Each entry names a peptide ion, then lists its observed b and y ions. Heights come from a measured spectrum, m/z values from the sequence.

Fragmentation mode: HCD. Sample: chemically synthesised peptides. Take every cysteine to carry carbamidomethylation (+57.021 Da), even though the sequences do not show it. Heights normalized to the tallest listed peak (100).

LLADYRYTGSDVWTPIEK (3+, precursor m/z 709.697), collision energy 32
[147.1128, 30] y1
[227.1754, 46] b2
[276.1554, 30] y2
[389.2395, 10] y3
[486.2922, 100] y4
[587.3399, 26] y5
[773.4192, 27] y6
[857.9254, 41] y14++
[872.4876, 11] y7
[950.9574, 45] y16++
[1007.4995, 13] y17++
[1255.5953, 23] b11

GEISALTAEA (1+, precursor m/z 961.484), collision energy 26
[187.0713, 7] b2
[219.0975, 11] y2
[290.1347, 9] y3
[300.1554, 32] b3
[387.1874, 9] b4
[391.1823, 15] y4
[458.2245, 100] b5
[504.2664, 29] y5
[571.3086, 75] b6
[575.3035, 9] y6
[662.3356, 8] y7
[672.3563, 57] b7
[743.3934, 51] b8
[872.4360, 47] b9

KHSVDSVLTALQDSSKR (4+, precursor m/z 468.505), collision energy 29
[175.1190, 9] y1
[239.1426, 2] y4++
[266.1612, 3] b2
[284.1479, 5] b5++
[303.2139, 1] y2
[327.6639, 7] b6++
[335.8490, 3] y9+++
[353.1932, 3] b3
[360.6854, 9] y6++
[373.5436, 5] y10+++
[377.1981, 11] b7++
[390.2459, 3] y3
[417.2274, 37] y7++
[433.7402, 3] b8++
[452.2616, 4] b4
[452.7460, 45] y8++
[477.2780, 8] y4
[484.2640, 3] b9++
[503.2698, 100] y9++
[519.7825, 2] b10++
[559.8118, 65] y10++
[567.2885, 7] b5
[592.3049, 22] y5
[609.3461, 4] y11++
[652.8621, 4] y12++
[654.3206, 18] b6
[720.3635, 25] y6
[753.3890, 27] b7
[833.4476, 12] y7
[866.4730, 3] b8
[904.4847, 7] y8
[1005.5323, 2] y9

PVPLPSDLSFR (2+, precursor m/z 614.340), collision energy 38
[175.1190, 16] y1
[197.1284, 28] b2
[294.1812, 5] b3
[322.1874, 3] y2
[409.2194, 4] y3
[411.2112, 31] y7++
[467.7533, 2] y8++
[522.3035, 22] y4
[637.3304, 7] y5
[724.3624, 17] y6
[821.4152, 100] y7
[934.4993, 8] y8
[1031.5520, 57] y9